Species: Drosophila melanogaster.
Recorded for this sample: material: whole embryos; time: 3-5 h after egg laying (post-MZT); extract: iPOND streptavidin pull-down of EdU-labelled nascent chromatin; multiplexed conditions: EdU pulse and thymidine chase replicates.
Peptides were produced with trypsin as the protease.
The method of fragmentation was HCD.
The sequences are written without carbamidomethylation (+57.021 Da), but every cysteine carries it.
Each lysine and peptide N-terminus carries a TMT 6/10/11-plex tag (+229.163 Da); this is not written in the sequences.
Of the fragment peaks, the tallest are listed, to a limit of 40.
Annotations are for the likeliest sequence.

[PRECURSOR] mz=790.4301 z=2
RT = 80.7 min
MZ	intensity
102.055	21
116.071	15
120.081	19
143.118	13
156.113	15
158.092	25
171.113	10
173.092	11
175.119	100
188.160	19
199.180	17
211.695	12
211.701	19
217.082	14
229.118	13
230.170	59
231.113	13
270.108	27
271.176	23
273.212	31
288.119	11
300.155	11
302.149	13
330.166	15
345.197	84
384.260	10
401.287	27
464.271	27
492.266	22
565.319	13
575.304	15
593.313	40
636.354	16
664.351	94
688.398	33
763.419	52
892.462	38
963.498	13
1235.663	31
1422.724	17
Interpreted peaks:
y_1 175.119
y_3 401.287
y_6 688.398
y_11 1235.663
b_1 345.197
b_2 492.266
b_3 593.313
b_4 664.351
b_5 763.419
b_6 892.462
b_7 963.498
y_1-NH3 158.092
y_2-NH3 271.176
y_3-NH3 384.260
b_3-H2O 575.304
a_2 464.271
a_3 565.319
a_4 636.354
internal AV-CO 143.118
internal AV 171.113
internal TA 173.092
internal SE 217.082
internal VE 229.118
internal EAS-H2O 270.108
internal EAS 288.119
internal AVE 300.155
internal SEL 330.166
E immonium 102.055
F immonium 120.081
whole tag 230.170
Sequence: DFTAVEASELIR
Reliability: very high, 99%
Precursor mass error: +0.0 ppm
Explained intensity: 84%
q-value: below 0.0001